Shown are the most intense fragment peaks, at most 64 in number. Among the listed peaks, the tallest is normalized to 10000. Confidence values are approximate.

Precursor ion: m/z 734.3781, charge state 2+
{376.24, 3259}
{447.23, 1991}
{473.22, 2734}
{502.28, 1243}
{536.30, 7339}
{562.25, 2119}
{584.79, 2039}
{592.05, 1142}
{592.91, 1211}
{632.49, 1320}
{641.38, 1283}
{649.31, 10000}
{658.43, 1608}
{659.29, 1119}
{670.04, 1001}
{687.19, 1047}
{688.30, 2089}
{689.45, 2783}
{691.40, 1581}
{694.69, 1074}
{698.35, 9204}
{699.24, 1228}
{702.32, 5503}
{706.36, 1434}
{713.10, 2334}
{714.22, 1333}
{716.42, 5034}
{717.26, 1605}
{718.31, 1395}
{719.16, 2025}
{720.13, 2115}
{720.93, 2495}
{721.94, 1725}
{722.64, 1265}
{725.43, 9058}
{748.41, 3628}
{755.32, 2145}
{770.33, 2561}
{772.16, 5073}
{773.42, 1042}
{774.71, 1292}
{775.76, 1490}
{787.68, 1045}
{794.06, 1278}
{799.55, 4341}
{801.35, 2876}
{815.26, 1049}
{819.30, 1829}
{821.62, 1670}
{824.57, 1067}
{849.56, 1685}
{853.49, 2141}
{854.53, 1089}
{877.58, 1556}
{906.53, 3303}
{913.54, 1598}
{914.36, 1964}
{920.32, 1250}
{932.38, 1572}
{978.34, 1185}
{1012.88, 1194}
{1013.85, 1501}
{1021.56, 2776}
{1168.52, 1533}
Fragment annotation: 376.24 = y1; 447.23 = b3; 536.30 = y2; 562.25 = b4; 584.79 = y8++; 641.38 = y9++; 649.31 = y3; 702.32 = b6-H2O; 725.43 = p-H2O++; 748.41 = y4; 801.35 = b7-H2O; 819.30 = b7; 849.56 = y5; 906.53 = y6; 914.36 = b8-H2O; 932.38 = b8; 1021.56 = y7; 1168.52 = y8
Putative peptide: WLM(ox)DGTVLC(cam)K(tmt)
ID confidence: 0.99
Other candidates: none found
Modifications: oxidation on M3, carbamidomethylation on C9 and a TMT 6/10/11-plex tag on K10
Intensity explained: 42%
Observed mass: 1466.742 Da
Order taken from the database: none

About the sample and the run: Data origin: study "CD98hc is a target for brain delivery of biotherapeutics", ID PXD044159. The sample derives from Homo sapiens. The protein sample was treated with trypsin for digestion. MS instrument: Orbitrap Fusion | fragmentation: CID. Fragment m/z values are accurate only to about 0.5.